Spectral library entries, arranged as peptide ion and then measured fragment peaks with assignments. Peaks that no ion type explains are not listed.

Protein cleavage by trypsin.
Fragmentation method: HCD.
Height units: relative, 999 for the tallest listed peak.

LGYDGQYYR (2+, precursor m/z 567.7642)
'86.096','464' = imm(L/I);
'136.075','823' = imm(Y);
'143.118','181' = a2;
'171.112','281' = b2;
'175.118','487' = y1;
'501.245','259' = y3;
'629.310','211' = y4;
'686.328','794' = y5;
'801.353','824' = y6;
'1021.435','999' = y8
Confidence: 99%

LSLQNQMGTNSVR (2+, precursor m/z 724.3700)
'173.128','229' = a2;
'175.118','178' = y1;
'201.123','262' = b2;
'296.191','262' = b3-H2O;
'633.332','961' = y6;
'764.366','998' = y7;
'892.425','659' = y8;
'1006.471','999' = y9;
'1117.498','252' = y10-NH3;
'1134.539','517' = y10
Confidence: 99%

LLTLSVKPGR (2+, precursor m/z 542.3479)
'86.095','926' = imm(L/I);
'175.117','270' = y1;
'187.141','255' = internal LT-CO;
'199.180','579' = a2;
'215.138','250' = internal LT;
'227.174','446' = b2;
'310.212','288' = b3-H2O;
'329.188','293' = y3;
'429.265','901' = y8++;
'485.805','477' = y9++;
'533.339','238' = precursor-H2O++;
'556.349','329' = y5;
'643.389','992' = y6;
'857.519','999' = y8
Confidence: 98%

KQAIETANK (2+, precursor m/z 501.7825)
'84.079','361' = imm(K-NH3);
'86.096','28' = imm(L/I);
'101.069','49' = imm(Q);
'101.105','55' = a1;
'129.100','999' = y1-H2O;
'130.084','60' = y1-NH3;
'147.111','195' = y1;
'200.101','35' = internal QA;
'212.138','39' = b4-H2O++;
'239.148','182' = b2-H2O;
'240.133','226' = b2-NH3;
'244.127','103' = y2-NH3;
'257.159','116' = b2;
'261.153','243' = y2;
'311.171','57' = b3-NH3;
'313.186','37' = internal QAI;
'314.168','26' = internal AIE;
'328.198','61' = b3;
'332.190','83' = y3;
'338.183','25' = y6++;
'415.220','41' = internal AIET;
'416.208','30' = y4-NH3;
'428.728','109' = b8++;
'433.239','191' = y4;
'441.281','58' = b4;
'492.774','38' = precursor-H2O++;
'493.269','442' = precursor-NH3++;
'544.271','56' = y5-H2O;
'553.288','29' = b5-NH3;
'562.281','190' = y5;
'570.319','43' = b5;
'653.360','40' = b6-H2O;
'671.368','57' = b6;
'675.366','201' = y6;
'724.394','43' = b7-H2O;
'728.380','39' = y7-H2O;
'729.371','37' = y7-NH3;
'742.409','117' = b7;
'746.402','806' = y7;
'839.422','56' = b8-NH3;
'856.452','149' = b8;
'857.438','374' = y8-NH3;
'874.462','482' = y8
Confidence: 99%